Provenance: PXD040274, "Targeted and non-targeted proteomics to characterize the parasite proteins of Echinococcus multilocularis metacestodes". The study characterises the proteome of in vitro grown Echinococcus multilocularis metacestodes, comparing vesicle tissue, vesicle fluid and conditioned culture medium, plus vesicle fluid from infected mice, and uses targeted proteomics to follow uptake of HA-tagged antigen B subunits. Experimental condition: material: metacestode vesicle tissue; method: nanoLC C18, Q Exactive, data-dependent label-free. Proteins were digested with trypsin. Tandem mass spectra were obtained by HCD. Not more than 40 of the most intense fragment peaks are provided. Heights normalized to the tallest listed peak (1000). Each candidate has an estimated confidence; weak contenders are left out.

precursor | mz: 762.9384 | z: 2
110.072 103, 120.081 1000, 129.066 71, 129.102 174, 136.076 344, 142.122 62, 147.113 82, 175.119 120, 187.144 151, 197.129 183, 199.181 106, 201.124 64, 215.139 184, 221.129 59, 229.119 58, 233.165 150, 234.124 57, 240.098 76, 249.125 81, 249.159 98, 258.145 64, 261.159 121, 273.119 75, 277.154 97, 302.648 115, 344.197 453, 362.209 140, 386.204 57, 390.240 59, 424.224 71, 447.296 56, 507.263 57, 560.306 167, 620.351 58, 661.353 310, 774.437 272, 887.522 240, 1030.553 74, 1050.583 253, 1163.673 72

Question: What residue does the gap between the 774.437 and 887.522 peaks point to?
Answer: Observed difference: 113.085. Matching residue: leucine or isoleucine (L/I). Residue mass: 113.084.

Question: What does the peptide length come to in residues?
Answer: 13 residues.

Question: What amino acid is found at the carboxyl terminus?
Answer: K (lysine).

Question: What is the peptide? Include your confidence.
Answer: LTFLYLITGNLEK
Confidence: 99%

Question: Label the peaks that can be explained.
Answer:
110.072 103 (?), 120.081 1000 (imm F), 129.066 71 (?), 129.102 174 (y1-H2O), 136.076 344 (imm Y), 142.122 62 (?), 147.113 82 (y1), 175.119 120 (?), 187.144 151 (a2), 197.129 183 (b2-H2O), 199.181 106 (?), 201.124 64 (?), 215.139 184 (b2), 221.129 59 (int. TF-CO), 229.119 58 (?), 233.165 150 (int. FL-CO), 234.124 57 (?), 240.098 76 (?), 249.125 81 (int. TF), 249.159 98 (int. LY-CO), 258.145 64 (y2-H2O), 261.159 121 (int. FL), 273.119 75 (int. TGN), 277.154 97 (int. LY), 302.648 115 (?), 344.197 453 (b3-H2O), 362.209 140 (b3), 386.204 57 (int. ITGN), 390.240 59 (int. LYL), 424.224 71 (int. FLY), 447.296 56 (?), 507.263 57 (?), 560.306 167 (y5), 620.351 58 (b5-H2O), 661.353 310 (y6), 774.437 272 (y7), 887.522 240 (y8), 1030.553 74 (?), 1050.583 253 (y9), 1163.673 72 (y10)

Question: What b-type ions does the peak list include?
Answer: b2 and b3.

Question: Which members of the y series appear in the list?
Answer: y1, y5, y6, y7, y8, y9 and y10.

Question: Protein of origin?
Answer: Coatomer subunit alpha (EmuJ_000424800, A0A068XXS2), residues 729 to 741.

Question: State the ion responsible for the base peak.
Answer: The peak at m/z 120.081 belongs to imm F, i.e. the immonium ion of phenylalanine.